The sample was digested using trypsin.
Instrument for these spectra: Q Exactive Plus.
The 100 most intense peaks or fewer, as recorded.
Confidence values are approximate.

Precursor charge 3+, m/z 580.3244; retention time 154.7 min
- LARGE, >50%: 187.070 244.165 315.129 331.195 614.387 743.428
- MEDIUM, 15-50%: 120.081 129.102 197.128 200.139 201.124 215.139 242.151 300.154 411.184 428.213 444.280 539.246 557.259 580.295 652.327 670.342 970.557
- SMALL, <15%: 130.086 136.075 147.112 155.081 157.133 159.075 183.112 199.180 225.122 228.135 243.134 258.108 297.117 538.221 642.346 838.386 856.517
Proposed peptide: EIGEQIVNIEGLLSPK - 0.99
Chemical formula: C77H131N19O26
Calculated mass: 1737.9513 Da
Precursor mass error: +0.1 ppm
Intensity explained: 84%
Cleavages seen: 12 of 15
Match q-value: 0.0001
Protein match: Merozoite surface protein 9, putative (PBANKA_1443300, A0A509B0Y3)
Location: 264-279
Precursor neutral mass: 1737.951 Da
Residues the ladder does not order: E1-I2, E4-Q5, G11-L12
Peaks accounted for:
614.39,y6
743.43,y7
331.20,y3
244.17,y2
315.13,int. GEQ
187.07,int. GE
215.14,a2
970.56,y9
670.34,b6
428.21,int. IGEQ
652.33,b6-H2O
300.15,b3
200.14,int. NI-CO
242.15,int. QI
444.28,y4
201.12,int. LS
539.25,b5-H2O
129.10,y1-H2O
557.26,b5
411.18,b4-H2O
147.11,y1
228.14,int. NI
258.11,int. EQ
297.12,int. GEQ-H2O
243.13,b2
856.52,y8
183.11,int. LS-H2O
642.35,a6
225.12,b2-H2O
159.08,int. GE-CO
130.09,y1-NH3